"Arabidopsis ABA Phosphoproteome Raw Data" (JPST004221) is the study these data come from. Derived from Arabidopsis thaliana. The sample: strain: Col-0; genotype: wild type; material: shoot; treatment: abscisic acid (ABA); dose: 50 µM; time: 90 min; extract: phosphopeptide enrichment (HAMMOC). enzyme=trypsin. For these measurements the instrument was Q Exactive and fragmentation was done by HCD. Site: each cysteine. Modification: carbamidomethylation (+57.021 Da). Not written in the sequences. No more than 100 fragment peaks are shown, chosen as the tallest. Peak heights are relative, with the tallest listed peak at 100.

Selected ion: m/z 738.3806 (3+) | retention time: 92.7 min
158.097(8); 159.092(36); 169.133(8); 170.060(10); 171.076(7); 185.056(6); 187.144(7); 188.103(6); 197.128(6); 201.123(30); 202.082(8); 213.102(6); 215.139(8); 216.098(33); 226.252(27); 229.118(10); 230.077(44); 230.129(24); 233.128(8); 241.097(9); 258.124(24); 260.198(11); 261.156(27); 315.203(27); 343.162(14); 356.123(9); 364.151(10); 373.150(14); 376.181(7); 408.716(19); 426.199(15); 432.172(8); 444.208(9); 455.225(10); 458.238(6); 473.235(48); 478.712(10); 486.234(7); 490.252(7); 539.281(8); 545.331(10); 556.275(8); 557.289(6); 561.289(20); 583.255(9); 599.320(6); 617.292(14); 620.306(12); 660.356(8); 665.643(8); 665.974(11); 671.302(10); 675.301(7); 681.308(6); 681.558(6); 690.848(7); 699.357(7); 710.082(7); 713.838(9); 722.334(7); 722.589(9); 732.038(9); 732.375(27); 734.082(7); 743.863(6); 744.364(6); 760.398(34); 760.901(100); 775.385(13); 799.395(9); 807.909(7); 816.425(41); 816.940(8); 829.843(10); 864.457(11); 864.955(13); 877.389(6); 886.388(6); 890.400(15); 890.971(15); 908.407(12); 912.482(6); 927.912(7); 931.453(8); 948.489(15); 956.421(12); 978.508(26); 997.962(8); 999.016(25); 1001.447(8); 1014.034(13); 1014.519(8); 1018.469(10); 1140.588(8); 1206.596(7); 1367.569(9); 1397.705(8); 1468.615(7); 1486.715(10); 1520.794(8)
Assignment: WADIIKPGSVNTDPVFPN(+0.98)NK (confidence 0.95)
Modifications: deamidation on N18
Chemical formula: C101H153N25O31
Calculated mass: 2212.1164 Da
Intensity explained: 34%
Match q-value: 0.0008
Precursor neutral mass: 2212.120 Da
Order taken from the database: P7-T12, P14-V15, N19-K20
Identified fragments:
- 159.09: W immonium
- 230.13: a2
- 258.12: b2
- 261.16: y2
- 373.15: b3
- 376.18: y3
- 408.72: y7^2
- 455.23: y4-18
- 458.24: a4
- 473.24: y4
- 486.23: b4
- 556.28: PVFPN(+0.98) internal
- 599.32: b5
- 620.31: y5
- 690.85: b13-17^2
- 699.36: b13^2
- 732.38: precursor-18^3
- 743.86: y14^2
- 744.36: y14^2 isotope
- 799.40: y7-17
- 807.91: y15^2
- 816.43: y7
- 864.46: y16^2
- 864.96: y16^2 isotope
- 912.48: y17-17^2
- 931.45: y8
- 978.51: y18^2
- 1014.03: y19^2
- 1397.71: b13
- 1486.72: y14